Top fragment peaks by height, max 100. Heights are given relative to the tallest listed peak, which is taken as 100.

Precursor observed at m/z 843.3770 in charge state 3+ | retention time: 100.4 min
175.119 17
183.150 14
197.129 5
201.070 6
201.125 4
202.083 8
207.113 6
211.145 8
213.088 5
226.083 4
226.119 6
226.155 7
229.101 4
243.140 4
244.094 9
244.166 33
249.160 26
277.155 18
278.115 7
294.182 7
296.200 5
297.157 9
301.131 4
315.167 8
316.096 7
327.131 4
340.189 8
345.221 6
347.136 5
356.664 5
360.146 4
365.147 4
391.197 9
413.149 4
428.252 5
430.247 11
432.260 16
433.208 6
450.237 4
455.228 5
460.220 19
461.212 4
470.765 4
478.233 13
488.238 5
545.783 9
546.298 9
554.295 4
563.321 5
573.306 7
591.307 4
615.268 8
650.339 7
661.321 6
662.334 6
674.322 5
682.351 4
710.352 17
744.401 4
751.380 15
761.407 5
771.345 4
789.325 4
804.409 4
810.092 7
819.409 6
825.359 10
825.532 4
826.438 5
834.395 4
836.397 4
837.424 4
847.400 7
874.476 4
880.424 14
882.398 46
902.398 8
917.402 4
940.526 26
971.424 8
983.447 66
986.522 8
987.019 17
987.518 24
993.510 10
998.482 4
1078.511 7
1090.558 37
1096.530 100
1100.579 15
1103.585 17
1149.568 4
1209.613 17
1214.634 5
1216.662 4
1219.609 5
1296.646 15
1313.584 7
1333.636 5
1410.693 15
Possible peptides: {"MC[Carbamidomethyl]DVKPMM[Oxidation]WNEPLETGYWPK": "low, 40%", "MC[Carbamidomethyl]DVKPM[Oxidation]MWNEPLETGYWPK": "low, 40%", "M[Oxidation]C[Carbamidomethyl]DVKPMMWNEPLETGYWPK": "very low, 15%"}
Too few site-determining ions to place the modification firmly.
Observed mass: 2527.109 Da
Marked peaks (first sequence):
y9 1090.558
y2 244.166
y6 751.380
y7 880.424
y3 430.247
y8 993.510
y9++ 545.783
y4++ 297.157
y5 650.339
y2-H2O 226.155
y3-NH3++ 207.113
y11 1333.636
y10 1219.609
Probably co-isolated: LYNSILTGDYDSAVR (2+), giving y1 175.119, b2 277.155, b3 391.197, y4 432.260, b4 478.233, y6 710.352, y8 882.398, y9 983.447, y10 1096.530, y11 1209.613, y12 1296.646, y13 1410.693

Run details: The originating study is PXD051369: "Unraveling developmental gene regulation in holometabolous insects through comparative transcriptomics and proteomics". Organism(s): Bombyx mori. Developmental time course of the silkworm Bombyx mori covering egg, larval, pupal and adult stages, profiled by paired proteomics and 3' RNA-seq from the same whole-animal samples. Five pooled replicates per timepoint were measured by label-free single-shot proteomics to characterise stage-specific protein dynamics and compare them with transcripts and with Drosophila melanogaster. Proteins were subjected to digestion with trypsin. Instrument: Orbitrap Exploris 480, HCD.